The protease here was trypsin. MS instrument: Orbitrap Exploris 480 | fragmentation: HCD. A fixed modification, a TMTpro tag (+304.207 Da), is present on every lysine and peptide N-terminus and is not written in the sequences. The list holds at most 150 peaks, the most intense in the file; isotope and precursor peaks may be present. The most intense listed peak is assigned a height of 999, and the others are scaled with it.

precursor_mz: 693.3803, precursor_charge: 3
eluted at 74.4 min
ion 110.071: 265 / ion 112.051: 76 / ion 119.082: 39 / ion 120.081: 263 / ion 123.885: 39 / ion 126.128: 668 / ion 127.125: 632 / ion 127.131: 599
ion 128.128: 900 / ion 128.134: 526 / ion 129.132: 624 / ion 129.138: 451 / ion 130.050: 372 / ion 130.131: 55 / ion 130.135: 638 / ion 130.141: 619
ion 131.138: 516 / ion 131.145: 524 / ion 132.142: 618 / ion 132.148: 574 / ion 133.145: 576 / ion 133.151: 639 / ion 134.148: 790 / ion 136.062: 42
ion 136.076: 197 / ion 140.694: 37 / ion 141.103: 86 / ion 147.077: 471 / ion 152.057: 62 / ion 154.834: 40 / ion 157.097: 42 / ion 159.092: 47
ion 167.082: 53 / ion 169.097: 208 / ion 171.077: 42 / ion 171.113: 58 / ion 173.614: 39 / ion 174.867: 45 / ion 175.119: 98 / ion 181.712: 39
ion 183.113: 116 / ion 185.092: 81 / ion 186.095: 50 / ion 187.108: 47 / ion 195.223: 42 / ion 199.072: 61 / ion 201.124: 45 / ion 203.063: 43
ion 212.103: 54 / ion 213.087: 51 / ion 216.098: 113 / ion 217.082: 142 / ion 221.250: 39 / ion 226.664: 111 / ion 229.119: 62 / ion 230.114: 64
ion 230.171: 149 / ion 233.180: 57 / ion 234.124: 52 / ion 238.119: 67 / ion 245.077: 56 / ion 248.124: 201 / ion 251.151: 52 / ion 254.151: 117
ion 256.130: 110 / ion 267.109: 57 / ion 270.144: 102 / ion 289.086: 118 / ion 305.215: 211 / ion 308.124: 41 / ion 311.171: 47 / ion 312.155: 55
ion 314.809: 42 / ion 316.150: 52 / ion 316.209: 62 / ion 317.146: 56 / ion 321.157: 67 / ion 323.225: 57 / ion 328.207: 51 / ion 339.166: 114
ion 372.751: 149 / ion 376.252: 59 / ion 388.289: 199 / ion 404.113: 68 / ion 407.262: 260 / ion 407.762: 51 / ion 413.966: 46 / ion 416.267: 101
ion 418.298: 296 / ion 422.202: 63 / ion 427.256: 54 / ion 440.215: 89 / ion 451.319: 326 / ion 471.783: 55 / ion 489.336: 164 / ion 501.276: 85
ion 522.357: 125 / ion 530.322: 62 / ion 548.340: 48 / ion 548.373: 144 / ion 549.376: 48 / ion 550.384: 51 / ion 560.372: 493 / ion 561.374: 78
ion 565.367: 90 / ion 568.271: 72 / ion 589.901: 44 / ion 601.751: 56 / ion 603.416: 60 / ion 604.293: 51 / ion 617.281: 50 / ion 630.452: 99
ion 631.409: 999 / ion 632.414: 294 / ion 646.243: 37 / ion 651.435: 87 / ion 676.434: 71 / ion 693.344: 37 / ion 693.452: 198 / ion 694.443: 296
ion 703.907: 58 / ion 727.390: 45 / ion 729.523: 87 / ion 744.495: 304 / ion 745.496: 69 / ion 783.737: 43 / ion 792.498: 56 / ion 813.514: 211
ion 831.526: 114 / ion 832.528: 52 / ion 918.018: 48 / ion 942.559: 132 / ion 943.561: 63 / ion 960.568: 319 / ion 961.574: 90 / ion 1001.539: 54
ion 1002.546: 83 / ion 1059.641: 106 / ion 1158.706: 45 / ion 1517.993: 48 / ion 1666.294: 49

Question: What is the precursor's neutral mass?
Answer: 2077.119 Da, where the mass equals 3 times (m/z − 1.00728).

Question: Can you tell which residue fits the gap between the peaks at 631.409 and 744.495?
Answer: Gap 113.086: leucine or isoleucine (L/I), residue mass 113.084.

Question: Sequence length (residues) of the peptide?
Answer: 18 residues long.

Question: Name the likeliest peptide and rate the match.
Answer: LAAAISEVVSQTPASTTQ
Confidence in the match: 99%

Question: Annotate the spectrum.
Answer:
126.128: reporter ion
127.125: reporter ion
127.131: reporter ion
128.128: reporter ion
128.134: reporter ion
129.132: reporter ion
129.138: reporter ion
130.131: reporter ion
130.135: reporter ion
130.141: reporter ion
131.138: reporter ion
131.145: reporter ion
132.142: reporter ion
132.148: reporter ion
133.145: reporter ion
133.151: reporter ion
134.148: reporter ion
147.077: y1
230.114: y2-H2O
238.119: int. PAS-H2O
248.124: y2
256.130: int. PAS
270.144: int. TPA
305.215: tag ion
316.150: int. SEV
317.146: int. SQT
418.298: b1
489.336: b2
560.372: b3
561.374: b3 iso1
603.416: a4
604.293: y6
631.409: b4
632.414: b4 iso1
744.495: b5
745.496: b5 iso1
813.514: b6-H2O
831.526: b6
832.528: b6 iso1
942.559: b7-H2O
943.561: b7-H2O iso1
960.568: b7
961.574: b7 iso1
1059.641: b8
1158.706: b9

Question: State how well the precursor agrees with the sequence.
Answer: m/z (calc) = 693.3815; error = -1.8 ppm.

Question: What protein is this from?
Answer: Calpastatin (CAST, P20810), residues 535 to 552.